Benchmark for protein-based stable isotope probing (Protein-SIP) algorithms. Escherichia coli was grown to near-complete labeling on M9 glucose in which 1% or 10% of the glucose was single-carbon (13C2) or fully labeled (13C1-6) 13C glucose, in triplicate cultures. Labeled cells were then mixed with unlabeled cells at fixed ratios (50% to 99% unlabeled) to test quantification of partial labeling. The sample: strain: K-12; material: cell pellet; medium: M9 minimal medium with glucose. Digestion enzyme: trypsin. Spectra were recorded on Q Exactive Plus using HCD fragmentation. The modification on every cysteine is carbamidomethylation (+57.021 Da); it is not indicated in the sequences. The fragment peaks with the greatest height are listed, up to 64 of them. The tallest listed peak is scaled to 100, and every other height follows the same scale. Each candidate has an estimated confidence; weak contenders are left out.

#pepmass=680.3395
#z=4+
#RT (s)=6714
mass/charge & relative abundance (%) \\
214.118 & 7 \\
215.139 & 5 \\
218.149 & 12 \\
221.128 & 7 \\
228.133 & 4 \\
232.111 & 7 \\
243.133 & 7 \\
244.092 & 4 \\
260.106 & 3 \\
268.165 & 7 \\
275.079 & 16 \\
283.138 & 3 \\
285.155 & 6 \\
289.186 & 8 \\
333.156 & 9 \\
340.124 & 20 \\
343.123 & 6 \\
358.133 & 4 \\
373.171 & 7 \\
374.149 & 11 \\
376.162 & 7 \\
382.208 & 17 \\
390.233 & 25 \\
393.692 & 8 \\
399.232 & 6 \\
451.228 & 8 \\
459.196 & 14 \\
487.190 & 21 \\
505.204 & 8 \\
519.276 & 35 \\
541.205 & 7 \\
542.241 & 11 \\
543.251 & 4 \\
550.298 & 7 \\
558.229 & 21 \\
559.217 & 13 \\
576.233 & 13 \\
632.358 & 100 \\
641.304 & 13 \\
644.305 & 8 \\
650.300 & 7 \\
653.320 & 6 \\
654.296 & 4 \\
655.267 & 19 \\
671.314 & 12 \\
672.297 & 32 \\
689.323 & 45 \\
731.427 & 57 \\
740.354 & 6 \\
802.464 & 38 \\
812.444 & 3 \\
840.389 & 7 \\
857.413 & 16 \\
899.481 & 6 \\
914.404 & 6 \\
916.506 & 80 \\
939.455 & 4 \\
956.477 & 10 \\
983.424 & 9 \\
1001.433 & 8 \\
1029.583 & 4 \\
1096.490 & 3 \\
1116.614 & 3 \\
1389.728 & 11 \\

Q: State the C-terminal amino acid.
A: That is lysine (K).

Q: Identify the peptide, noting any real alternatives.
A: ENNFALPAVNCVGTDSINAVLETAAK
Conf.: 0.99

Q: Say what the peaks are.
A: y6 at 632.358, y9 at 916.506, y7 at 731.427, b6 at 689.323, y8 at 802.464, y5 at 519.276, b6-NH3 at 672.297, y4 at 390.233, b5-H2O at 558.229, b4-H2O at 487.190, b3-H2O at 340.124, PAVN internal at 382.208, NC internal at 275.079, b8 at 857.413, b5-NH3 at 559.217, PAVNCV internal at 641.304, b5 at 576.233, b6-H2O at 671.314, y2 at 218.149, y14 at 1389.728, VNC internal at 374.149, PAVNC internal at 542.241, b9 at 956.477, NFA internal at 333.156, b4 at 505.204, y3 at 289.186, b8-NH3 at 840.389, LE internal at 243.133, CV-CO internal at 232.111, NNF internal at 376.162, PAV internal at 268.165, y11-NH3++ at 550.298, VGTD internal at 373.171, VN internal at 214.118, AVN internal at 285.155, y9-NH3 at 899.481, LE-CO internal at 215.139, b3 at 358.133, b2 at 244.092, IN internal at 228.133, b9-NH3 at 939.455, y10 at 1029.583, CV internal at 260.106, y11 at 1116.614

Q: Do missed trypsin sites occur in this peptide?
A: No missed cleavages.